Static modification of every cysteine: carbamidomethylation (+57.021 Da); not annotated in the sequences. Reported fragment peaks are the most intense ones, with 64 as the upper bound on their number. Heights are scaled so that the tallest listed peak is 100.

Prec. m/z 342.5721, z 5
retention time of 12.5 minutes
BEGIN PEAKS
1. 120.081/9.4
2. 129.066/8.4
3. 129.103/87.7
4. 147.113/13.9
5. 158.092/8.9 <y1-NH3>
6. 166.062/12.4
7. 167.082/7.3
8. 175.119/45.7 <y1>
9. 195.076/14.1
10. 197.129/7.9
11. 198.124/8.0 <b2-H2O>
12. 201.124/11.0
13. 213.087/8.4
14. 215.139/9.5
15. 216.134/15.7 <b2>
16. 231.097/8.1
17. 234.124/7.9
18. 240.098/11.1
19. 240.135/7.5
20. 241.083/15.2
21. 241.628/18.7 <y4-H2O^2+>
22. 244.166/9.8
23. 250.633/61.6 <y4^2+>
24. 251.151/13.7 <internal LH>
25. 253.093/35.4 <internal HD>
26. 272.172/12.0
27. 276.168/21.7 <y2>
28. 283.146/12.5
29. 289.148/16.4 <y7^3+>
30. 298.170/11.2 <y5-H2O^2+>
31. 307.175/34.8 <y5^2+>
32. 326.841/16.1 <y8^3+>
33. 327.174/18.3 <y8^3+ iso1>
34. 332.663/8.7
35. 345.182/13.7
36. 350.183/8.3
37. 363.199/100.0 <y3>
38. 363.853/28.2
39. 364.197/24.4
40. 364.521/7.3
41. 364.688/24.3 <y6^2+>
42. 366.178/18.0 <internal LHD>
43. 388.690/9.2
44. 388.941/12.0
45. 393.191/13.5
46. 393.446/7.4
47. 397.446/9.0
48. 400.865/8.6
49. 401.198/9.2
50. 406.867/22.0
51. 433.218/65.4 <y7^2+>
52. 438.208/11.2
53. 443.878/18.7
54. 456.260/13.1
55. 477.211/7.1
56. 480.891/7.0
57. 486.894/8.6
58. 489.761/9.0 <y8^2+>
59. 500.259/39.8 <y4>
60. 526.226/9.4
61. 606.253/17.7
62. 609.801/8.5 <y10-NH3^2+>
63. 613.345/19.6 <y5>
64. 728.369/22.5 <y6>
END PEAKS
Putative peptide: SKEEQELHDIHSTR
Reliability: 99%
Modified residues: none; Theoretical neutral mass: 1707.8176 Da; Error: +3.8 ppm; Cleavages seen: 9 of 13; Protein: Neuronal membrane glycoprotein M6-a (Gpm6a, P35802); Residues: 256-269; Protein's organism: Mus musculus; Stretches of unproven order: S1-K2, E3-E6

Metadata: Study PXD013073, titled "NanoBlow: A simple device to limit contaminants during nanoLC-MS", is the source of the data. The origin of the sample is Mus musculus. Experimental condition: material: brain tryptic digest; dose: 500 ng peptide injected. Protease for the digest: trypsin. These are HCD spectra acquired on Q Exactive.